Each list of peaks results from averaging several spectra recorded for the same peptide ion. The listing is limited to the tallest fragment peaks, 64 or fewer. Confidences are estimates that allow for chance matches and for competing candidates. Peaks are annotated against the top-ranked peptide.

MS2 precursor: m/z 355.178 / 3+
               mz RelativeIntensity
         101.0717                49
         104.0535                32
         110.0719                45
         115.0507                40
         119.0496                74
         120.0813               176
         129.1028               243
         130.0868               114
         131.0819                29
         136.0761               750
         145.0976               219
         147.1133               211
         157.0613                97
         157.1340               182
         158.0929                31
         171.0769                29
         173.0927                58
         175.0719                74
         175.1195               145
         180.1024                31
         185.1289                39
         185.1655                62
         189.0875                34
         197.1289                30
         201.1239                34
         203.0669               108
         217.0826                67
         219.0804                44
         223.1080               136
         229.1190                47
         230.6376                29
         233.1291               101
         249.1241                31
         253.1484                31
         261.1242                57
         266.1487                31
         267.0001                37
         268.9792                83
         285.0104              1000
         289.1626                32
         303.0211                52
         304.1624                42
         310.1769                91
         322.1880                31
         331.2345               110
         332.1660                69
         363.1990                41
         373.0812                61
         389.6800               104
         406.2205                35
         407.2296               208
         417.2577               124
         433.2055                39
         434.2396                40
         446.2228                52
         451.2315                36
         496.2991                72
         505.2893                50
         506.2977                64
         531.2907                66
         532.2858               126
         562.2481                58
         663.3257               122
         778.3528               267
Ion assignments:
104.0535: imm M
145.0976: a2
158.0929: y1-NH3
173.0927: b2
175.1195: y1
289.1626: y2
332.1660: y5^2
389.6800: y6^2
417.2577: y3
446.2228: y7^2
532.2858: y4
663.3257: y5
778.3528: y6
Call: TAIDMDKNR
How sure: high
Chemical formula: C42H74N14O16S | Bond coverage: 7 of 8 | From protein: Chromosome partition protein MukF (mukF, P60293) | Order taken from the database: T1-A2

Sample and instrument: Derived from Escherichia coli. Fragmentation technique: HCD.